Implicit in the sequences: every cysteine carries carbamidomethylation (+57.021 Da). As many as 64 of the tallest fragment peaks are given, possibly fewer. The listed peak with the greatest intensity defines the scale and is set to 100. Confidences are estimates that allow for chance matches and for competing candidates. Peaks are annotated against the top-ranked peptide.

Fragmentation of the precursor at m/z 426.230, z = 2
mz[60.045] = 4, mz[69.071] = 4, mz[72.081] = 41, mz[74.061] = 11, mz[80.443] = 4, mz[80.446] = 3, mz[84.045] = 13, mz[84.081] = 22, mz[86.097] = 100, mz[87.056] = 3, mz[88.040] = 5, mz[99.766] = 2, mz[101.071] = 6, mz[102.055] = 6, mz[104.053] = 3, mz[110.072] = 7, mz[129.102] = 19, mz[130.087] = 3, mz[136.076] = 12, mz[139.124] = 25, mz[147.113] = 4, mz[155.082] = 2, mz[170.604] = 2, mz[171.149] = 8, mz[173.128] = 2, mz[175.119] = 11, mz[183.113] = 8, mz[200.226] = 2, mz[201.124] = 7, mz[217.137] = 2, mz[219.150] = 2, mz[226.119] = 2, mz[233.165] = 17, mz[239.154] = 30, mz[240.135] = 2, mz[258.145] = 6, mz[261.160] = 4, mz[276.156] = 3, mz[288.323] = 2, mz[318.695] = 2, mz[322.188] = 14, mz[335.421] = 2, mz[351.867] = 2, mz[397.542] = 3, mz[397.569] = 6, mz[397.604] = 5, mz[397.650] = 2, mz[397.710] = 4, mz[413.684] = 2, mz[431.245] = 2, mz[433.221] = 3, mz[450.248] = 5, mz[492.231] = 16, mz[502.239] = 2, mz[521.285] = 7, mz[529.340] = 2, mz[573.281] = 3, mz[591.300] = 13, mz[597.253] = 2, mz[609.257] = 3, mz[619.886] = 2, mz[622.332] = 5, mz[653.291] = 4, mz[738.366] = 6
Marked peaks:
- 147.113: y1 +K
- 276.156: y2 +E
- 492.231: y4 +SE
- 591.300: y5 +V
- 738.366: y6 +F
- 261.160: b2 +IF
- 129.102: y1-H2O
- 130.087: y1-NH3
- 258.145: y2-H2O
- 233.165: a2
- 60.045: imm(S)
- 72.081: imm(V)
- 84.045: imm(E-H2O)
- 84.081: imm(K-NH3)
- 86.097: imm(L/I)
- 102.055: imm(E)
Rank 1: IFVSEEK (99%)
PTMs: none; Calculated monoisotopic mass: 850.4436 Da; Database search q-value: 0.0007; Precursor neutral mass: 850.445 Da; Residues the ladder does not order: S4-E5

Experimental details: Species of origin: Schistosoma mansoni. Recorded for this sample: material: esophageal fragment; time: adult, 45 days after mouse infection. The digesting enzyme was trypsin.